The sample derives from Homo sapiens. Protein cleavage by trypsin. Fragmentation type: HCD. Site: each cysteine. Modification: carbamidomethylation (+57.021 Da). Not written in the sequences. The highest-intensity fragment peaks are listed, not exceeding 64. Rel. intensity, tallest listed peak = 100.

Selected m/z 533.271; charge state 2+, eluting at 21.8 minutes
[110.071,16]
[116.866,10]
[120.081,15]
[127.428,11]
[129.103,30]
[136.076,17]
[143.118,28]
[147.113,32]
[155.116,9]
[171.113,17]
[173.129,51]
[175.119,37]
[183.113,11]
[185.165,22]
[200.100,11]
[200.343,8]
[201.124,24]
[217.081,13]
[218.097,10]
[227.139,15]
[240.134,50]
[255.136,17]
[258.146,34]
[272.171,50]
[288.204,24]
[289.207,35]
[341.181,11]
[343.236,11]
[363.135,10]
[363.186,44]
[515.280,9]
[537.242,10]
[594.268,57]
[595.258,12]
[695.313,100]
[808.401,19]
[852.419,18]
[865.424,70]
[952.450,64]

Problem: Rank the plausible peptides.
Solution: LSGLTGCTTR 99%

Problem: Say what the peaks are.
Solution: 175.119 [y1 +R] | 537.242 [y4 +CTT] | 594.268 [y5 +G] | 695.313 [y6 +T] | 808.401 [y7 +L] | 865.424 [y8 +G] | 952.450 [y9 +S] | 201.124 [b2 +LS] | 258.146 [b3 +G] | 183.113 [b2-H2O] | 240.134 [b3-H2O] | 173.129 [a2] | 143.118 [int GL-CO] | 171.113 [int GL] | 363.135 [int CTT]

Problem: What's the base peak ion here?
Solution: That's y6 at m/z 695.313, in other words the last 6 residues (TGCTTR), charge 1+.

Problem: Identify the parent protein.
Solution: IgGFc-binding protein (FCGBP, Q9Y6R7), residues 5141 to 5150.